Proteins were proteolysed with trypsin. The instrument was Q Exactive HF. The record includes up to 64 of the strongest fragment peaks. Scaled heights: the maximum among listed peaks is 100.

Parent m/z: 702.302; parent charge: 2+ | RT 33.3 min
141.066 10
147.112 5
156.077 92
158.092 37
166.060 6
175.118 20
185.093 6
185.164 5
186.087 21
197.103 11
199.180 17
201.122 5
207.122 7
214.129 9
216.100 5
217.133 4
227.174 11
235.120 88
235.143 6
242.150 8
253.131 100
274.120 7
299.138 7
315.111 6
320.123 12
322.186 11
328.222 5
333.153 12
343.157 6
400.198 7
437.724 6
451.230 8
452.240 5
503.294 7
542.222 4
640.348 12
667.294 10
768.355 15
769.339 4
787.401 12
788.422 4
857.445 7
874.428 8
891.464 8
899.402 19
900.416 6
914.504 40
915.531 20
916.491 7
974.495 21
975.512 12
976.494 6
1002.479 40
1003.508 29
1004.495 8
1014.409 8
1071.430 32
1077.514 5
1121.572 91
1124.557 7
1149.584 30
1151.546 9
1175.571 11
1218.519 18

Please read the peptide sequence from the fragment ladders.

The precursor sits at m/z 702.302 with charge 2+, so the neutral mass is 1402.589 Da.

In the y series, reading runs from the C-terminus and begins at water plus a proton (19.018):
y1 175.118: +156.100 = R
y2 322.186: +147.068 = F
y3 451.230: +129.044 = E
y5 667.294: +216.064 = perhaps D + T, or E + S (order unknown)
y6 768.355: +101.061 = T
y7 899.402: +131.047 = M
y8 1014.409: +115.007 = D
y9 1071.430: +57.021 = G
Gap from the last y ion to MH+: 332.17 = unidentified residues

b ladder, read from the N-terminal end, beginning with a proton (1.007):
b2 186.087: +185.080 = perhaps A + N, or G + Q (order unknown)
b3 333.153: +147.066 = F

Combined: [185.080]FGDMT[216.064]EFR. These steps give only the mass of each gap.

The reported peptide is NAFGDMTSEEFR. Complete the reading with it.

The gap of 185.080 is NA, calculated 185.080.
The gap of 216.064 is SE, calculated 216.075.
The whole peptide comes to 1402.582 Da, against 1402.589 measured.

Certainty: secure, 99%
Explained peaks: 158.092 (a2), 1071.430 (y9), 186.087 (b2), 175.118 (y1), 899.402 (y7), 1218.519 (y10), 768.355 (y6), 333.153 (b3), 322.186 (y2), 667.294 (y5), 451.230 (y3), 1014.409 (y8)